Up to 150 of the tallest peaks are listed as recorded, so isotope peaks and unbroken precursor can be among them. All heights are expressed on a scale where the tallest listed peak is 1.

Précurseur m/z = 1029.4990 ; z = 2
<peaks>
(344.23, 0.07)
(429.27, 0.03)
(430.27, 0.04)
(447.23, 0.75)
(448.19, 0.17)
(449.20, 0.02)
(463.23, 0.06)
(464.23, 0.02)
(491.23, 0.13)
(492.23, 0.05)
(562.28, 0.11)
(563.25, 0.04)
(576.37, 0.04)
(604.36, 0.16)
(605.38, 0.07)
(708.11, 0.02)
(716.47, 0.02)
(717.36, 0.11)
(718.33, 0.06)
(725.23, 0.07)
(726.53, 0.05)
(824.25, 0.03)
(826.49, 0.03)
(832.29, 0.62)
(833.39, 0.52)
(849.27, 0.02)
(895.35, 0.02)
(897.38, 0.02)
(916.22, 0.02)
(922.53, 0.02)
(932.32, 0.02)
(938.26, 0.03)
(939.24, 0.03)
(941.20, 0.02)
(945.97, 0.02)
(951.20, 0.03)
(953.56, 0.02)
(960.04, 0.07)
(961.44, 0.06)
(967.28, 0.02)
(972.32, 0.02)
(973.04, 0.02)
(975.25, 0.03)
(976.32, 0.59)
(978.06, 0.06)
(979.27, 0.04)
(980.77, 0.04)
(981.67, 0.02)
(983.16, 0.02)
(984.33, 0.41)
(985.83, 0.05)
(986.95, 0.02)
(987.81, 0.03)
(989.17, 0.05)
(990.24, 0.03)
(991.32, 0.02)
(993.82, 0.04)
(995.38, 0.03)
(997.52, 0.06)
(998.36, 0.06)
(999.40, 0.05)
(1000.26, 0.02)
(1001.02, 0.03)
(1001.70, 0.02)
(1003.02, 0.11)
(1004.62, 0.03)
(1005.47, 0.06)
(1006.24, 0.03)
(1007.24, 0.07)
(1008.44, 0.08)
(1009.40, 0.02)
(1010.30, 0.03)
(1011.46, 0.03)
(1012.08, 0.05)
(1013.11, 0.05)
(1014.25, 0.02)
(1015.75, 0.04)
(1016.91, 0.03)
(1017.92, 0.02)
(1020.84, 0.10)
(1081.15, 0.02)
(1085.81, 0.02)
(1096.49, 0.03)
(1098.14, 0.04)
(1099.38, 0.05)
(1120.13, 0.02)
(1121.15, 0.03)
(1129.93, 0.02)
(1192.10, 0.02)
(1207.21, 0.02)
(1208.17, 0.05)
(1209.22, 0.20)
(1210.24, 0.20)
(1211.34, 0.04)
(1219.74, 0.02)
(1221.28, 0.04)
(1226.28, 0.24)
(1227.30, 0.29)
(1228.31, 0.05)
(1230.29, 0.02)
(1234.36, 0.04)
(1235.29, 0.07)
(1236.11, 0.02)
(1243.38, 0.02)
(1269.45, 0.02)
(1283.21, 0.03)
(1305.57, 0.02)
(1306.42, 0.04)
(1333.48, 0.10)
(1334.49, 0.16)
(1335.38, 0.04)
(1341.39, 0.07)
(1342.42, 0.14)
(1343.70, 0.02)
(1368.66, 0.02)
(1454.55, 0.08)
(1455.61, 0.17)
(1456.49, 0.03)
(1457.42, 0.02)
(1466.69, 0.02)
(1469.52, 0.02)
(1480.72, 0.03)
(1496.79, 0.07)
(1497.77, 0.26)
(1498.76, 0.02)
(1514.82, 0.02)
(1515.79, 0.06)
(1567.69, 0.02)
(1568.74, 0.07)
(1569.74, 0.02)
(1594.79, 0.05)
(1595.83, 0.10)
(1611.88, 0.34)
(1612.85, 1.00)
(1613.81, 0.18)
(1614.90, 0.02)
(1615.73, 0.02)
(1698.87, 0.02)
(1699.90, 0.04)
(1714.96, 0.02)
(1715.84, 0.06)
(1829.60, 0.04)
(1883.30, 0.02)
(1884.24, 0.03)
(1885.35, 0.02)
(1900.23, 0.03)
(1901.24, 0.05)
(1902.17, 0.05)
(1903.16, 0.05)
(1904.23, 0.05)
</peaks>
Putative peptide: (tmt)-NFILDQC(cam)NVYN(deam)SGQR [firm]
Modifications: a TMT 6/10/11-plex tag on the N-terminus, carbamidomethylation on C7 and deamidation on N11; Elemental formula: C85[13C]4H137N24[15N]O29S; Calculated mass: 2056.9839 Da; Precursor error: -0.2 ppm; Backbone bonds with an ion: 10 of 14; Observed mass: 2056.983 Da; Order not shown by the fragments: Q6-C7, S12-R15
Fragment ions:
| m/z | ion |
|---|---|
| 344.23 | b1 |
| 429.27 | y4-H2O |
| 447.23 | y4 |
| 448.19 | y4+i |
| 463.23 | a2 |
| 491.23 | b2 |
| 492.23 | b2+i |
| 562.28 | y5 |
| 563.25 | y5+i |
| 576.37 | a3 |
| 604.36 | b3 |
| 605.38 | b3+i |
| 717.36 | b4 |
| 718.33 | b4+i |
| 725.23 | y6 |
| 824.25 | y7 |
| 832.29 | b5 |
| 938.26 | y8 |
| 1226.28 | y10 |
| 1333.48 | b9 |
| 1341.39 | y11 |
| 1454.55 | y12 |
| 1496.79 | b10 |
| 1567.69 | y13 |
| 1594.79 | b11-NH3 |
| 1611.88 | b11 |

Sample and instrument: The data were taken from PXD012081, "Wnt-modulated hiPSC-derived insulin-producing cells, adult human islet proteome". Sample origin: Homo sapiens. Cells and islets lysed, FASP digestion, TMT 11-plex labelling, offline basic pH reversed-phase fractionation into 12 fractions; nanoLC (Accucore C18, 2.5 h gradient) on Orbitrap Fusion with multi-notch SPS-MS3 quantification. Sample conditions: run type: fraction series; material: hiPSC-derived pancreatic endocrine cells and adult pancreatic islets (mixed in TMT pool); extract: basic pH reversed-phase peptide fraction. The enzyme used for digestion was trypsin. For these measurements the instrument was Orbitrap Fusion and fragmentation was done by CID. Fragment tolerance: 0.5 m/z.